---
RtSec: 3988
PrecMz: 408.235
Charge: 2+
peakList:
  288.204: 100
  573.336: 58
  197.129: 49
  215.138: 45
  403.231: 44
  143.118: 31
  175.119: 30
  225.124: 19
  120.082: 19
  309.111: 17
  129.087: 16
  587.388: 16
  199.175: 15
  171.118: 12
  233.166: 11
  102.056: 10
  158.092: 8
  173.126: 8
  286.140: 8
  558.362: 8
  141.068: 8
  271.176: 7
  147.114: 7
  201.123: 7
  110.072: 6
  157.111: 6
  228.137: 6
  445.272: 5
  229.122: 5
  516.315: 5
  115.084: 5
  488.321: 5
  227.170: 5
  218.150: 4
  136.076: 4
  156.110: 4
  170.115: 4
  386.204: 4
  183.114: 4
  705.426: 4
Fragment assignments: 102.056 = a1, 158.092 = y1-NH3, 175.119 = y1, 215.138 = a2, 225.124 = b2-H2O, 271.176 = y2-NH3, 286.140 = int GLD, 288.204 = y2, 386.204 = y3-NH3, 403.231 = y3, 516.315 = y4, 573.336 = y5
Peptide call: ELGLDLR
Assignment confidence: confident, 99%
Share of listed intensity explained: 54%
Cleavages seen: 5 of 6
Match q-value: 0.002
Observed mass: 814.455 Da
Order not fixed by the main ion series: E1-L2

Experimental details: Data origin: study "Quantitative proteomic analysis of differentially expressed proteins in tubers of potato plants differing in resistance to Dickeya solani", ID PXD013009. Origin (species): Solanum tuberosum. Conditions of this sample: material: tuber tissue. The proteins underwent trypsin digestion. The measurements were made on Q Exactive.